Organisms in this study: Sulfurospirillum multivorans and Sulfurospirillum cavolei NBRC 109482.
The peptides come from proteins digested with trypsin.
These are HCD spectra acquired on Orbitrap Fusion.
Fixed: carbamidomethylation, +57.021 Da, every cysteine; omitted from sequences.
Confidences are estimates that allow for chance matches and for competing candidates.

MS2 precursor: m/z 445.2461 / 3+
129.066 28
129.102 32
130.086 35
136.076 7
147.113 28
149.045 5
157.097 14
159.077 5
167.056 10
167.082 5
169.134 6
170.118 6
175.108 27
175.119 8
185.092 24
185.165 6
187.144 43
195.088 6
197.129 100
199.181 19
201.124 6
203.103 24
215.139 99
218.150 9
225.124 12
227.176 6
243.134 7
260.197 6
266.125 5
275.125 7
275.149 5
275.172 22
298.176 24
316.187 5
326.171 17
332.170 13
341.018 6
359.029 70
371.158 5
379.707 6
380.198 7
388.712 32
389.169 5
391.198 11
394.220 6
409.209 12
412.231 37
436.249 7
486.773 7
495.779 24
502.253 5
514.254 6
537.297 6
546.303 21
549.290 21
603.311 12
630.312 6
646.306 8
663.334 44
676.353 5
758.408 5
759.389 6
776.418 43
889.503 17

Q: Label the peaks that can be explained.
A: 147.113 y1+ +K | 218.150 y2+ +A | 275.172 y3+ +G | 412.231 y4+ +H | 549.290 y5+ +H | 275.149 y5++ | 663.334 y6+ +N | 332.170 y6++ | 776.418 y7+ +L | 388.712 y7++ | 889.503 y8+ +L | 495.779 y9++ +T | 546.303 y10++ +T | 243.134 b2+ +EI | 129.102 y1-H2O+ | 130.086 y1-NH3+ | 201.124 y2-NH3+ | 394.220 y4-H2O+ | 646.306 y6-NH3+ | 759.389 y7-NH3+ | 380.198 y7-NH3++ | 486.773 y9-H2O++ | 537.297 y10-H2O++ | 225.124 b2-H2O+ | 326.171 b3-H2O+ | 215.139 a2+ | 316.187 a3+ | 129.066 internal GA | 175.108 internal TT-CO | 185.092 internal TT-H2O | 195.088 internal HG | 199.181 internal LL-CO | 203.103 internal TT | 227.176 internal LL | 266.125 internal HGA | 275.125 internal HH | 389.169 internal NHH | 502.253 internal LNHH

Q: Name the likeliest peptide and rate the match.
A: EITTLLNHHGAK (confidence 0.99)